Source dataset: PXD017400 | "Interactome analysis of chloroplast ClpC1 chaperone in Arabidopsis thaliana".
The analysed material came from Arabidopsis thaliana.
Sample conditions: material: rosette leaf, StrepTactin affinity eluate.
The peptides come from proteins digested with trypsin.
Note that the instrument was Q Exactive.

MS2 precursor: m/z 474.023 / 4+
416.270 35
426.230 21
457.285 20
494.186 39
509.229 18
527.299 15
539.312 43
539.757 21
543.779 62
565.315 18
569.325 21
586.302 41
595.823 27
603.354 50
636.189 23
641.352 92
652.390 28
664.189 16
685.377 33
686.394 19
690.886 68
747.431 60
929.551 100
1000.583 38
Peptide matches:
  TLGQLVSGHAPTKPVYPK (90%)
Modified residues: none; Formula: C87H141N23O24; Backbone bonds with an ion: 7 of 17; Precursor neutral mass: 1892.063 Da
Labelled peaks:
y8: 929.551
y12 2+: 641.352
y13 2+: 690.886
y14 2+: 747.431
y5: 603.354
y9: 1000.583
b14-H2O 2+: 685.377
y10 2+: 569.325